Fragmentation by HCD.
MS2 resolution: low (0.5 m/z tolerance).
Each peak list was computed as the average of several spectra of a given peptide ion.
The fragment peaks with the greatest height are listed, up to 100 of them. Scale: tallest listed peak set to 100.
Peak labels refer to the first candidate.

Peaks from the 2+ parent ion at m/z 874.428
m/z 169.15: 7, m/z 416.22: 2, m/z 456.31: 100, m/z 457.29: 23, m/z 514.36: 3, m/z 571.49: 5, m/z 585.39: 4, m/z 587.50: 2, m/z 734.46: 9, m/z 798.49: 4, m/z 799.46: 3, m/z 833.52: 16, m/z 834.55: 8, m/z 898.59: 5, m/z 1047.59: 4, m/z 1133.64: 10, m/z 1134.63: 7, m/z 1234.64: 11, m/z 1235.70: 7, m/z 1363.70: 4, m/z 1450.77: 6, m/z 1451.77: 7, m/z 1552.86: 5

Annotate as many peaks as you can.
{"456.31": "y4", "571.49": "y5", "734.46": "y6", "833.52": "y7", "1133.64": "y10", "1234.64": "y11", "1363.70": "y12", "1450.77": "y13", "514.36": "b5", "798.49": "b8-H2O", "898.59": "b9-NH3", "169.15": "a2", "587.50": "a6", "457.29": "y4 M+1", "834.55": "y7 M+1", "1134.63": "y10 M+1", "1235.70": "y11 M+1"}

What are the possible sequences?
VPTSETSNVVYDPSPR - near certain, 99%

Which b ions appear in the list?
b5.